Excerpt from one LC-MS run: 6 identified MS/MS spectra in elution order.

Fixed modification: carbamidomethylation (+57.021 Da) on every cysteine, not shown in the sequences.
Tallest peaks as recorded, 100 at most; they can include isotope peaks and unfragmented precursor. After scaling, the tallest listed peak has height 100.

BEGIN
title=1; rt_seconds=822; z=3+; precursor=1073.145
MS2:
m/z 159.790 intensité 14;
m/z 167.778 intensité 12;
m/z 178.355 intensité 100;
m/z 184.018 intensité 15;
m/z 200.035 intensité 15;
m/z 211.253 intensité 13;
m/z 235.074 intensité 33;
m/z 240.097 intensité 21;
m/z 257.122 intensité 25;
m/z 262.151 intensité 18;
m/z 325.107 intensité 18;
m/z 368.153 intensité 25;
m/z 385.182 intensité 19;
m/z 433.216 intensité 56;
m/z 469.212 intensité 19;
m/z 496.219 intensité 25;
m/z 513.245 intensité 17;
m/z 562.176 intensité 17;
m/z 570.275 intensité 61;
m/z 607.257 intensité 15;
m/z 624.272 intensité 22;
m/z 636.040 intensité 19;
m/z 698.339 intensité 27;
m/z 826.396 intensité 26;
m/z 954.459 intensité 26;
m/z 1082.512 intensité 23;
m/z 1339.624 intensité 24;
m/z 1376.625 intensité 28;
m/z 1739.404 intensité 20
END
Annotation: y2 = 262.15 | y4 = 433.22 | y5 = 570.28 | y6 = 698.34 | y7 = 826.40 | y8 = 954.46 | y9 = 1082.51 | y23++ = 1376.63 | b2 = 235.07 | y8-NH3++ = 469.21 | y22-NH3++ = 1339.62 | int(QQQ) = 385.18 | int(QQQQ) = 513.25
Top candidate: SM[+15.9949]SGSGGFQQQQQQQQQQQQQQQHGNSR (strong, 90%)
Explained intensity: 50%
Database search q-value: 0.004
Stretches of unproven order: S1-M2, S3-S5, G6-Q19, G25-N26, S27-R28

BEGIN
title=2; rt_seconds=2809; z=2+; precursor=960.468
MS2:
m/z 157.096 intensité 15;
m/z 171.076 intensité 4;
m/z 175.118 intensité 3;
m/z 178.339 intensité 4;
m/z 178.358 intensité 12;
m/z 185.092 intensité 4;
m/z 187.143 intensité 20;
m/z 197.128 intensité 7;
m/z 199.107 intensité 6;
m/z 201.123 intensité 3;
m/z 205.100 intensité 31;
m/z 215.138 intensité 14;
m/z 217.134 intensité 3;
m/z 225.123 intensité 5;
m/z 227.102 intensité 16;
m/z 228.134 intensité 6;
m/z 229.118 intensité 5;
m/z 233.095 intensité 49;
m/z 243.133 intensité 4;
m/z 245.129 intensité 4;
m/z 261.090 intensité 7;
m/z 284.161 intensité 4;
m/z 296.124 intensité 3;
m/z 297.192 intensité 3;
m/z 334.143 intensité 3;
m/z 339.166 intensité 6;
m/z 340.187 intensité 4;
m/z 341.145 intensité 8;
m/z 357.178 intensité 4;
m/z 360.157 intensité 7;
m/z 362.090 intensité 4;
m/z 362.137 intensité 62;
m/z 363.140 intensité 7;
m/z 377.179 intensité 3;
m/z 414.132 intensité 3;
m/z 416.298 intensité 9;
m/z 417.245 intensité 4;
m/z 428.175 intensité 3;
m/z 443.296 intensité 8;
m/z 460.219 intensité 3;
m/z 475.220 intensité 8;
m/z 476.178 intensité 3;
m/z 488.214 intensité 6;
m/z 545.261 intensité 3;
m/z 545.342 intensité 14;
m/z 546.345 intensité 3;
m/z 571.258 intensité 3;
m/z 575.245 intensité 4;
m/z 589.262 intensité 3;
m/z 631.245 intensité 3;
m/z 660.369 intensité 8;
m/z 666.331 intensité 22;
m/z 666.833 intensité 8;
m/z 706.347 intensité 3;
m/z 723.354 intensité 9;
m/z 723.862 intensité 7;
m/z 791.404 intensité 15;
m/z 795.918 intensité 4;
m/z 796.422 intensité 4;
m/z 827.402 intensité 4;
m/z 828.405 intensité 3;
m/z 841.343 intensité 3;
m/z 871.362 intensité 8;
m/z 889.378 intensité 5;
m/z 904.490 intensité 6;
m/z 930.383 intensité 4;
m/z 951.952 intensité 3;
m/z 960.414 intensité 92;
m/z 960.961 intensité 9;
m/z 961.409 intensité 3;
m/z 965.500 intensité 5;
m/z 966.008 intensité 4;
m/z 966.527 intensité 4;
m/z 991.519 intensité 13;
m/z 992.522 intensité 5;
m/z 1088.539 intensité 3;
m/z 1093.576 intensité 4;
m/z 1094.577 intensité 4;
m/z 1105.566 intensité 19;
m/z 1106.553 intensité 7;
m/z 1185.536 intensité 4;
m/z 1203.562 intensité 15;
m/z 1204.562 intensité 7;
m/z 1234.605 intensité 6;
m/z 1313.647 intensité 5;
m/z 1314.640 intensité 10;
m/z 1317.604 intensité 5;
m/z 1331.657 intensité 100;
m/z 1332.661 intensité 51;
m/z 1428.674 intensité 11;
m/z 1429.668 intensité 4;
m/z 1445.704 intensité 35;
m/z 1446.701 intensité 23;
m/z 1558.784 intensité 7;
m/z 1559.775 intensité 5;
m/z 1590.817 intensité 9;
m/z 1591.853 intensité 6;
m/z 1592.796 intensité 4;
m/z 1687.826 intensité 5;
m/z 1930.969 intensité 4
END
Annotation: y3 = 416.30 | y4 = 545.34 | y5 = 660.37 | y6 = 791.40 | y7 = 904.49 | y8 = 991.52 | y9 = 1105.57 | y10 = 1234.61 | y11 = 1331.66 | y11++ = 666.33 | y12 = 1445.70 | y12++ = 723.35 | y13 = 1558.78 | y14 = 1687.83 | b2 = 233.10 | b3 = 362.14 | b4 = 475.22 | b5 = 589.26 | y9-NH3 = 1088.54 | y11-H2O = 1313.65 | y11-NH3 = 1314.64 | y12-NH3 = 1428.67 | b5-H2O = 571.26 | a2 = 205.10 | a3 = 334.14 | p-NH3++ = 951.95 | int(PE-CO) = 199.11 | int(SI) = 201.12 | int(EI-CO) = 215.14 | int(IM-CO) = 217.13 | int(EI-H2O) = 225.12 | int(PE) = 227.10 | int(IN) = 228.13 | int(EI) = 243.13 | int(IM) = 245.13 | int(ME) = 261.09 | int(EIN-H2O) = 339.17 | int(NPE) = 341.15 | int(EIN) = 357.18 | int(IMD) = 360.16 | int(PENS) = 428.18 | int(MEIN) = 488.21 | b3 isotope = 363.14 | y4 isotope = 546.35 | y11++ isotope = 666.83 | y12++ isotope = 723.86 | y8 isotope = 992.52 | y11 isotope = 1332.66 | y12-NH3 isotope = 1429.67 | y12 isotope = 1446.70 | y13 isotope = 1559.78
Top candidate: TMEINPENSIMDELRK (very strong, 99%)
Explained intensity: 66%
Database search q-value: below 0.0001
Stretches of unproven order: T1-M2, L14-K16

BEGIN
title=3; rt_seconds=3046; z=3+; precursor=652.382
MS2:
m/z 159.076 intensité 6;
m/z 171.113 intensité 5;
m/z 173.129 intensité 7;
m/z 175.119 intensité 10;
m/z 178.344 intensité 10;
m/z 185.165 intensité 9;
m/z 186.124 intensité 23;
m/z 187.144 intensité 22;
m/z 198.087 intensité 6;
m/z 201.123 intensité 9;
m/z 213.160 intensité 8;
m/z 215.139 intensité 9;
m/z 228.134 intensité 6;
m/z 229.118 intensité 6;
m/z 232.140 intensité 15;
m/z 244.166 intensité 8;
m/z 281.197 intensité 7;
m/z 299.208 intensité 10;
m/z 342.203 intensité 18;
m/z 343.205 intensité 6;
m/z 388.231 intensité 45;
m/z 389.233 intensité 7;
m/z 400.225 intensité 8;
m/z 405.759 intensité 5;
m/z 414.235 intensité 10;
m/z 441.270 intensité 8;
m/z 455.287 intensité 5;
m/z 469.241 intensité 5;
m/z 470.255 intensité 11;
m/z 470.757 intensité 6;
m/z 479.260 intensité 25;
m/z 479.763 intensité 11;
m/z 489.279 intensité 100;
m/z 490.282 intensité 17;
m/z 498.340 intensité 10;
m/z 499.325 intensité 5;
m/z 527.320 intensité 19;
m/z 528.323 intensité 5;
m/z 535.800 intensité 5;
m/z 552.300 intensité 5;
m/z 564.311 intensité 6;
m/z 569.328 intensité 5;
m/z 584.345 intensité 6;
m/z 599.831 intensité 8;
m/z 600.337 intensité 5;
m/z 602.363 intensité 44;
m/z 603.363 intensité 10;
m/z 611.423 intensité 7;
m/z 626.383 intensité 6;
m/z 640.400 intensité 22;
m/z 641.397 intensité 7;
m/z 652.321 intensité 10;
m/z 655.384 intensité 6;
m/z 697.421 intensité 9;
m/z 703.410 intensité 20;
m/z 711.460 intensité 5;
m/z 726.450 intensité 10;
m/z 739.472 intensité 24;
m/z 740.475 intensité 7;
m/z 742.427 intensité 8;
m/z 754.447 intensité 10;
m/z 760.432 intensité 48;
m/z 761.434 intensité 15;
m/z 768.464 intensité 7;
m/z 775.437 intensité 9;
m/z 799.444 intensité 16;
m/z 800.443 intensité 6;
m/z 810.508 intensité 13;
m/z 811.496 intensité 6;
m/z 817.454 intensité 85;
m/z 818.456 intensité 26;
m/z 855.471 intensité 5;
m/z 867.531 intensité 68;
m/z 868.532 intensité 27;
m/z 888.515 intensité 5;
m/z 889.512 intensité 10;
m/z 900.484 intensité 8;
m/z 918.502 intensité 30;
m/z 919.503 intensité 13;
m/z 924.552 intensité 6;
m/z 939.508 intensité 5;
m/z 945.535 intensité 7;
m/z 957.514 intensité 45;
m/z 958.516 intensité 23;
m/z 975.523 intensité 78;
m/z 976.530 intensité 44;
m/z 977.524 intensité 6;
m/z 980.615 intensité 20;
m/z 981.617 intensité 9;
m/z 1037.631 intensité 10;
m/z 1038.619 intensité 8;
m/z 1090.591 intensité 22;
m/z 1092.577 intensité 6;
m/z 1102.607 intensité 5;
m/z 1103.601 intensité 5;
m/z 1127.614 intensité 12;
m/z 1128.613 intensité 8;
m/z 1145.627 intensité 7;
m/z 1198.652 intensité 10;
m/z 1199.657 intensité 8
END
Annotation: y1 = 175.12 | y2 = 232.14 | y4 = 388.23 | y5 = 489.28 | y6 = 602.36 | y7 = 703.41 | y8 = 760.43 | y9 = 817.45 | y10 = 918.50 | y11 = 975.52 | y13 = 1145.63 | b2 = 186.12 | b3 = 299.21 | b4 = 414.24 | b5 = 527.32 | b6 = 640.40 | b7 = 739.47 | b8 = 810.51 | b8++ = 405.76 | b9 = 867.53 | b10 = 980.62 | b11 = 1037.63 | y8-H2O = 742.43 | y9-H2O = 799.44 | y9-H2O++ = 400.23 | y10-H2O = 900.48 | y11-H2O = 957.51 | y11-H2O++ = 479.26 | y12-H2O++ = 535.80 | y13-H2O = 1127.61 | y13-H2O++ = 564.31 | y14-H2O = 1198.65 | y14-H2O++ = 599.83 | b3-H2O = 281.20 | a5 = 499.33 | int(GT) = 159.08 | int(VA) = 171.11 | int(LV-CO) = 185.17 | int(TI-CO) = 187.14 | int(ID-CO) = 201.12 | int(LV) = 213.16 | int(TI) = 215.14 | int(VAG) = 228.13 | int(ID) = 229.12 | int(IDI) = 342.20 | int(DILV) = 441.27 | int(IDIL) = 455.29 | int(IDI) isotope = 343.21 | y4 isotope = 389.23 | y11-H2O++ isotope = 479.76 | y5 isotope = 490.28 | b5 isotope = 528.32 | y14-H2O++ isotope = 600.34 | y6 isotope = 603.36 | b7 isotope = 740.48 | y8 isotope = 761.43 | y9-H2O isotope = 800.44 | y9 isotope = 818.46 | b9 isotope = 868.53 | y10 isotope = 919.50 | y11-H2O isotope = 958.52 | y11 isotope = 976.53 | b10 isotope = 981.62 | y13-H2O isotope = 1128.61 | y14-H2O isotope = 1199.66
Top candidate: GKIDILVAGIGTGGTITGVGR (very strong, 99%)
Explained intensity: 83%
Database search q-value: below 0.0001
Stretches of unproven order: G1-K2, G18-V19

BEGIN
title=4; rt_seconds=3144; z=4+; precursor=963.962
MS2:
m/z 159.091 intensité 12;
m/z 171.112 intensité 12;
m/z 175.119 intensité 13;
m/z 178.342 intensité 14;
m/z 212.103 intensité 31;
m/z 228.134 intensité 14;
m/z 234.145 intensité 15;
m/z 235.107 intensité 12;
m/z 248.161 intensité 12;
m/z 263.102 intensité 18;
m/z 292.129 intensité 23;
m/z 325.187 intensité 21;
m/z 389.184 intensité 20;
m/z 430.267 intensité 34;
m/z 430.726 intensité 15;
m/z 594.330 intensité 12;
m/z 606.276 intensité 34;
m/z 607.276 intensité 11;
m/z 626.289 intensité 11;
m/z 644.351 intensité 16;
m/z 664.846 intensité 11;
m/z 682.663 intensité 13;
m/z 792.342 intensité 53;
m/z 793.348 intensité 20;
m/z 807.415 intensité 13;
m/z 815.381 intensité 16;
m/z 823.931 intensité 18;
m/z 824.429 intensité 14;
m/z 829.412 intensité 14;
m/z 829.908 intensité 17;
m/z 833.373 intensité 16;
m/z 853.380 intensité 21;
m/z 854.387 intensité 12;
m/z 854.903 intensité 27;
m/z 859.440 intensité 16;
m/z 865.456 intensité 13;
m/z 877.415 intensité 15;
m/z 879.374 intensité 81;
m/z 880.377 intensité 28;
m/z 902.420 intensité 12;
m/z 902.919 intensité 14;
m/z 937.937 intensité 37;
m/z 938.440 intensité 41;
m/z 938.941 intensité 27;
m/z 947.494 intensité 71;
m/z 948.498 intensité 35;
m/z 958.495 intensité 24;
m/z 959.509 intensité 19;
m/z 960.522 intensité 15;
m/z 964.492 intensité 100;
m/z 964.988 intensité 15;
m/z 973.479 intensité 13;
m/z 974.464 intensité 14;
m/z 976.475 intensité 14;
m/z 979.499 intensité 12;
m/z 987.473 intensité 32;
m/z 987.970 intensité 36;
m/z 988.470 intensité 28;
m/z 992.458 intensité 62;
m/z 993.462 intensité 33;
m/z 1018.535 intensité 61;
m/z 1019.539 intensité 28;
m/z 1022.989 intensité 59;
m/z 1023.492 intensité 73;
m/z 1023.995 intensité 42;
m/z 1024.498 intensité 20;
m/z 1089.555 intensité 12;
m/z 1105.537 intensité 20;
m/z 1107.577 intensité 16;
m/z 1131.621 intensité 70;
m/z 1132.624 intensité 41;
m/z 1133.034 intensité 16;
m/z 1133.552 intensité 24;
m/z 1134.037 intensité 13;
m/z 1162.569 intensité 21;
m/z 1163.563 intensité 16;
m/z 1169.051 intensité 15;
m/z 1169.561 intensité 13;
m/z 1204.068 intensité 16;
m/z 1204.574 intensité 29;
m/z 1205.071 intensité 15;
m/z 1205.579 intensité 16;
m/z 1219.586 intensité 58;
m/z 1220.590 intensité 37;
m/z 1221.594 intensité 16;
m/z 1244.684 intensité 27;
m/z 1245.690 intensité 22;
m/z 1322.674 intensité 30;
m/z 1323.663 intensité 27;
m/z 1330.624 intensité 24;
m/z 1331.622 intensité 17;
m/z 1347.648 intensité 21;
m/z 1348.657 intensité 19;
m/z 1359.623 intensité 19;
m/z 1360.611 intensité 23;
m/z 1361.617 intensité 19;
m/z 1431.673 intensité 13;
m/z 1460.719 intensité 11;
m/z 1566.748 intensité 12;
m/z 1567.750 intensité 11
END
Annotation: y2 = 248.16 | y6 = 606.28 | y8 = 792.34 | y9 = 879.37 | y10 = 992.46 | y11 = 1105.54 | y12 = 1162.57 | y13 = 1219.59 | y14 = 1347.65 | b2 = 263.10 | b7 = 853.38 | b16++ = 902.42 | b17++ = 937.94 | b18++ = 987.47 | b19++ = 1022.99 | b21++ = 1133.03 | b23++ = 1204.07 | a2 = 235.11 | int(GGI) = 228.13 | int(AYG) = 292.13 | y6 isotope = 607.28 | y8 isotope = 793.35 | b7 isotope = 854.39 | y9 isotope = 880.38 | b16++ isotope = 902.92 | b17++ isotope = 938.44 | b17++ 2nd isotope = 938.94 | b18++ isotope = 987.97 | b18++ 2nd isotope = 988.47 | y10 isotope = 993.46 | b19++ isotope = 1023.49 | b19++ 2nd isotope = 1024.00 | b19++ 3rd isotope = 1024.50 | y12 isotope = 1163.56 | b23++ isotope = 1204.57 | b23++ 2nd isotope = 1205.07 | b23++ 3rd isotope = 1205.58 | y13 isotope = 1220.59 | y13 2nd isotope = 1221.59 | y14 isotope = 1348.66
Top candidate: DFFEGKEPNKGVNPDEAVAYGAAVQGGILSGEGGDETK (very strong, 99%)
Explained intensity: 47%
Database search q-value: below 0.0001
Stretches of unproven order: D1-F2, F3-E7, P8-E16, Y20-G21, G31-E32, G33-E36, T37-K38

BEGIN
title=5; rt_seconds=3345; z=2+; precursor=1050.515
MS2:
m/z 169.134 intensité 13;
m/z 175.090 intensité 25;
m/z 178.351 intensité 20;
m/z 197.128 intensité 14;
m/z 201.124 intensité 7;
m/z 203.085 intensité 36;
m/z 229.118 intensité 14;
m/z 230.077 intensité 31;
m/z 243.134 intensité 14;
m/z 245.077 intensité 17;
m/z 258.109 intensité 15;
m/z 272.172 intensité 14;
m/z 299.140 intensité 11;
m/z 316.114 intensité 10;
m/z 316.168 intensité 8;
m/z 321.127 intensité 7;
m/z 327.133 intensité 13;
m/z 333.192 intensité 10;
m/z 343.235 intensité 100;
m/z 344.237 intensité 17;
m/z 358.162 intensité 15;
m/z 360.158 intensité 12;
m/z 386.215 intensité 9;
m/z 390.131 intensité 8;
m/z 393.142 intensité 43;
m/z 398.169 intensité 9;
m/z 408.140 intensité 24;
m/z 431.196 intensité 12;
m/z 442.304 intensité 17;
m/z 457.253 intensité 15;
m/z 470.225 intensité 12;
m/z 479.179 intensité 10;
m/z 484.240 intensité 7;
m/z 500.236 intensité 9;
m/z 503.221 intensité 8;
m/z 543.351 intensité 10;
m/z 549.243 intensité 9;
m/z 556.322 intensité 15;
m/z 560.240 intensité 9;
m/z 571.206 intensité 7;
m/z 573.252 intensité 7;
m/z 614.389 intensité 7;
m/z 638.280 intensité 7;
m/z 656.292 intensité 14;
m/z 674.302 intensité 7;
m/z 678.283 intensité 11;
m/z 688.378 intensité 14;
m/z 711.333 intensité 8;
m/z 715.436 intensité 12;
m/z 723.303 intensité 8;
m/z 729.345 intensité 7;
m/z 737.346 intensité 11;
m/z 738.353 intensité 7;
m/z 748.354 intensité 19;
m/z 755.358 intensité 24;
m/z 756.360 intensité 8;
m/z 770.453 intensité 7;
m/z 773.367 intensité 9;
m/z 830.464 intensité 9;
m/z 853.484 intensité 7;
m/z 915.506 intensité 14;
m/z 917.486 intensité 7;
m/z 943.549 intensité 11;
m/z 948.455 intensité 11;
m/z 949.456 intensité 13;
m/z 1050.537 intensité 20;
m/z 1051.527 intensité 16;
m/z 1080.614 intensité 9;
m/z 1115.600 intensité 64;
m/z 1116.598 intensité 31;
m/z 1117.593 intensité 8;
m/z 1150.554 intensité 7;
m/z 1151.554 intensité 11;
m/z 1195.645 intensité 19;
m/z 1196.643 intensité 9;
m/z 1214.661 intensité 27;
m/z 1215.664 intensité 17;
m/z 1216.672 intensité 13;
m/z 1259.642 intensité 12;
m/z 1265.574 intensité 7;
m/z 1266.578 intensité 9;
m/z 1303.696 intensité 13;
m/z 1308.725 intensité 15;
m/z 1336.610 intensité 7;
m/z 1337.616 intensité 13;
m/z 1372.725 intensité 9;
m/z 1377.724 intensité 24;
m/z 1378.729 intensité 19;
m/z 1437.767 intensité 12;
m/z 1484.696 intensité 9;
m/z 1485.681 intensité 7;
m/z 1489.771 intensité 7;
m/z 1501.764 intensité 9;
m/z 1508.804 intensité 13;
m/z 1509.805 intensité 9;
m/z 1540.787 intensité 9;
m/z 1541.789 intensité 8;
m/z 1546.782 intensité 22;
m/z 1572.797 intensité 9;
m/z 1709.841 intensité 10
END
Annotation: y3 = 343.24 | y4 = 442.30 | y5 = 543.35 | y6 = 614.39 | y7 = 715.44 | y8 = 830.46 | y9 = 943.55 | y11 = 1115.60 | y12 = 1214.66 | y13 = 1377.72 | y14 = 1540.79 | b2 = 203.09 | b3 = 316.17 | b4 = 431.20 | b5 = 560.24 | b6 = 723.30 | a2 = 175.09 | int(LDE) = 358.16 | int(MLD) = 360.16 | int(DEY-H2O) = 390.13 | int(DEY) = 408.14 | int(DEYY) = 571.21 | y3 isotope = 344.24 | y11 isotope = 1116.60 | y11 2nd isotope = 1117.59 | y12 isotope = 1215.66 | y12 2nd isotope = 1216.67 | y13 isotope = 1378.73 | y14 isotope = 1541.79
Top candidate: AMLDEYYVGDIDTATVPVK (very strong, 99%)
Explained intensity: 40%
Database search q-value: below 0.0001
Stretches of unproven order: A1-M2, G9-D10, P17-K19
Likely co-fragmented peptide: IEMELFADTTPNTAENFR/2 at m/z 1049.99, with b2 = 243.13 | b4 = 503.22 | y8 = 948.46 | y10 = 1150.55 | y11 = 1265.57 | y12 = 1336.61

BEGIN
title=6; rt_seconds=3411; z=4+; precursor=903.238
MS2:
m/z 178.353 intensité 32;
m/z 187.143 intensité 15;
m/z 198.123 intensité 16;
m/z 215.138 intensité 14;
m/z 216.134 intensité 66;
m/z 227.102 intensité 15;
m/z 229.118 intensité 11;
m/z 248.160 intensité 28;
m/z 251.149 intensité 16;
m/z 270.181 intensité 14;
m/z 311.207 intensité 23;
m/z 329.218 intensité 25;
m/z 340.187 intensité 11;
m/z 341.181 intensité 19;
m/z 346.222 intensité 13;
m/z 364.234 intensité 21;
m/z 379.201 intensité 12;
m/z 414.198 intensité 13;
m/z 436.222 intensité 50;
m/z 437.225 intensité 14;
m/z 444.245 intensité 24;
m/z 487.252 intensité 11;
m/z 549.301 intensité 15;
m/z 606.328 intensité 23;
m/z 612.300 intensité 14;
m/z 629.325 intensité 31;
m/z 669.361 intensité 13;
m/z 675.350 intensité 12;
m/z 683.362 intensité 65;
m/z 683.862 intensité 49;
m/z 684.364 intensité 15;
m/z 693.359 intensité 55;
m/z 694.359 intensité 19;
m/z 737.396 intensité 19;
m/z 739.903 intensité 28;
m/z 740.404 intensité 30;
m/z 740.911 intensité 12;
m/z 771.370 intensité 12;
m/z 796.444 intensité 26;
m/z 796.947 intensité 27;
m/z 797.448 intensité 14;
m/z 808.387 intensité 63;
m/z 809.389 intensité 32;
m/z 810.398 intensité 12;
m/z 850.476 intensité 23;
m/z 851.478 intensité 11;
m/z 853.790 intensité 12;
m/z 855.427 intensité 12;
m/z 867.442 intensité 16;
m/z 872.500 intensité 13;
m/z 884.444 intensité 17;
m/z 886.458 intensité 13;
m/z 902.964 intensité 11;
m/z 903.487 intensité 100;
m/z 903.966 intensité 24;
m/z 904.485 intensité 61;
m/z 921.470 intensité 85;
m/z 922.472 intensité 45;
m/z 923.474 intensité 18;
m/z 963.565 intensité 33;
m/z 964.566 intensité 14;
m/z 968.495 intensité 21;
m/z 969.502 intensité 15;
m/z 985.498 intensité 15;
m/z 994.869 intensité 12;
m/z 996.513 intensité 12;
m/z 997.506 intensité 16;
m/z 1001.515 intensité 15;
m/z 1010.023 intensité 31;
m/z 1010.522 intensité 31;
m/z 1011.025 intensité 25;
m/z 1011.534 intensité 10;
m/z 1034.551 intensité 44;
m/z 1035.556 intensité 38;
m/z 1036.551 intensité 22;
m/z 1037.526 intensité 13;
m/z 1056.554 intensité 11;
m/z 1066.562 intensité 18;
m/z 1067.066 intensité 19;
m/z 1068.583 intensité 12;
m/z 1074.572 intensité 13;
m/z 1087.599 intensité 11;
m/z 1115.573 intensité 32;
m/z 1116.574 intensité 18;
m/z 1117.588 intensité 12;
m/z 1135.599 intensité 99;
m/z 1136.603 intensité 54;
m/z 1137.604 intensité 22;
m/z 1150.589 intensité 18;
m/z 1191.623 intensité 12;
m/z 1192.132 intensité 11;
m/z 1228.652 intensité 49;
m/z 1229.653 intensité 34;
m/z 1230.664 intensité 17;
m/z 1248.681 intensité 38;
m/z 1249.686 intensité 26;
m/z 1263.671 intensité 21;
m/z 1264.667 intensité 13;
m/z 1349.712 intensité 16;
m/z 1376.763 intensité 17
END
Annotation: y2 = 248.16 | y3 = 379.20 | y4 = 436.22 | y5 = 549.30 | y6 = 606.33 | y7 = 693.36 | y8 = 808.39 | y9 = 921.47 | y10 = 1034.55 | y11 = 1135.60 | y12 = 1248.68 | y19++ = 1010.02 | y20++ = 1066.56 | y22++ = 1191.62 | b2 = 216.13 | b3 = 329.22 | b4 = 444.25 | b6 = 629.33 | b8 = 855.43 | b9 = 968.50 | b10 = 1115.57 | b11 = 1228.65 | b12++ = 683.36 | b13++ = 739.90 | b14++ = 796.44 | y7-H2O = 675.35 | y19-NH3++ = 1001.52 | b2-H2O = 198.12 | b3-H2O = 311.21 | b6-NH3 = 612.30 | int(TL-CO) = 187.14 | int(TL) = 215.14 | int(PE) = 227.10 | int(LD) = 229.12 | int(IH) = 251.15 | int(PEL) = 340.19 | int(PDK) = 341.18 | int(IHI) = 364.23 | int(LDGQ) = 414.20 | int(PELF) = 487.25 | int(PELFIH) = 737.40 | y4 isotope = 437.23 | b12++ isotope = 683.86 | b12++ 2nd isotope = 684.36 | y7 isotope = 694.36 | b13++ isotope = 740.40 | b13++ 2nd isotope = 740.91 | b14++ isotope = 796.95 | b14++ 2nd isotope = 797.45 | y8 isotope = 809.39 | y8 2nd isotope = 810.40 | y9 isotope = 922.47 | y9 2nd isotope = 923.47 | b9 isotope = 969.50 | y19++ isotope = 1010.52 | y19++ 2nd isotope = 1011.03 | y19++ 3rd isotope = 1011.53 | y10 isotope = 1035.56 | y10 2nd isotope = 1036.55 | y20++ isotope = 1067.07 | b10 isotope = 1116.57 | y11 isotope = 1136.60 | y11 2nd isotope = 1137.60 | y22++ isotope = 1192.13 | b11 isotope = 1229.65 | b11 2nd isotope = 1230.66 | y12 isotope = 1249.69
Top candidate: SKLDGQPELFIHIIPDKTNNTLTIIDSGIGMTK (very strong, 99%)
Explained intensity: 74%
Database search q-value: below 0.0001
Stretches of unproven order: S1-K2, G5-Q6, P7-E8, P15-T21, T32-K33

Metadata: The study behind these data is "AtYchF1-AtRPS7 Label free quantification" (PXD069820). Species sampled: Arabidopsis thaliana. Total protein from 11-day-old whole seedlings, chloroform-methanol precipitation, urea lysis, DTT/iodoacetamide, overnight tryptic digestion, C18 desalting; label-free LC-MS/MS on an Orbitrap Fusion Lumos. The peptides come from proteins digested with trypsin. Acquisition: HCD on Orbitrap Fusion Lumos.